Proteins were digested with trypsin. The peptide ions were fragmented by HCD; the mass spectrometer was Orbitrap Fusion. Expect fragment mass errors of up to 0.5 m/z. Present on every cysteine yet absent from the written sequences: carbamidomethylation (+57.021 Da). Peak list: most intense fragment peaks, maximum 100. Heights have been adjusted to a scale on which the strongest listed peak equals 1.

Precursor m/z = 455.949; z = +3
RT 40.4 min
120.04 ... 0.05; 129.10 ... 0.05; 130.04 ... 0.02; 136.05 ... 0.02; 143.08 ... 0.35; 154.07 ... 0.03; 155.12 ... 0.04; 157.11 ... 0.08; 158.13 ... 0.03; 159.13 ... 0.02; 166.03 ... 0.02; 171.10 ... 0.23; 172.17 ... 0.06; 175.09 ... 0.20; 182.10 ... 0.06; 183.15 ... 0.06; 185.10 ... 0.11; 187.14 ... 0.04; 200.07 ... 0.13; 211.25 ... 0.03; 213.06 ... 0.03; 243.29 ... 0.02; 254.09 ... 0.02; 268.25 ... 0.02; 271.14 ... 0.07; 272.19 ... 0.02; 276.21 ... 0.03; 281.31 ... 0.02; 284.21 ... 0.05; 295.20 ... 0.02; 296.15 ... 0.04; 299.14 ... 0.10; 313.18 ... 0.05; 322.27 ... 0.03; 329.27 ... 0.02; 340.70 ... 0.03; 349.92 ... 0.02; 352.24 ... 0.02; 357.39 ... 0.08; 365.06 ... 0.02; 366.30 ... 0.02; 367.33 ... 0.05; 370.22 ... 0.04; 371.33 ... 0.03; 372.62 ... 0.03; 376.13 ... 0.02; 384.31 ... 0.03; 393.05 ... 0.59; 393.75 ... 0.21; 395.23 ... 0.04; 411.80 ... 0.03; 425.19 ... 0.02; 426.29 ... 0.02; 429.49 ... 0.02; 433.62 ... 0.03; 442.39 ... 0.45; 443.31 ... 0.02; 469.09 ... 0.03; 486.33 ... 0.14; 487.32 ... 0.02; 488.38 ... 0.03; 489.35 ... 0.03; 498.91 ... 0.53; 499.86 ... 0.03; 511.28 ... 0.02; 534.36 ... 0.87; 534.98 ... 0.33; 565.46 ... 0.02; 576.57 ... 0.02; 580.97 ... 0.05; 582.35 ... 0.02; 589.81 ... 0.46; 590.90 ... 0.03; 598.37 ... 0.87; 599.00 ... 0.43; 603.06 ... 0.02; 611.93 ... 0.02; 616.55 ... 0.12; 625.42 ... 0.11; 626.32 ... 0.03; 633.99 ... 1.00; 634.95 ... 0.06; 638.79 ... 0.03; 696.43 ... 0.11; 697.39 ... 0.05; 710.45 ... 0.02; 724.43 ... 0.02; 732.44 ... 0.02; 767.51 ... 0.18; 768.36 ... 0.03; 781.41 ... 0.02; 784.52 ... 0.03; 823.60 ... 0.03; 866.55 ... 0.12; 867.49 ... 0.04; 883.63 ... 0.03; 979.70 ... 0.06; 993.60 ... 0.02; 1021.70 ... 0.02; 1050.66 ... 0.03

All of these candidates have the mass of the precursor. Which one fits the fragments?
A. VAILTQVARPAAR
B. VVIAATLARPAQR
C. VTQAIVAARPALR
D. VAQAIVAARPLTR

Answer: D, VAQAIVAARPLTR.

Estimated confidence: very strong
Matched peaks:
143.08,a2
171.10,b2
175.09,y1
271.14,a3
276.21,y2
299.14,b3
357.39,y6²⁺
370.22,b4
393.05,y7²⁺
442.39,y8²⁺
486.33,y4
487.32,y4 isotope
498.91,y9²⁺
534.36,y10²⁺
582.35,b6
598.37,y11²⁺
633.99,y12²⁺
696.43,y6-NH3 or a8
724.43,b8
767.51,y7-NH3
768.36,y7-NH3 isotope
784.52,y7
866.55,y8-NH3
867.49,y8-NH3 isotope
883.63,y8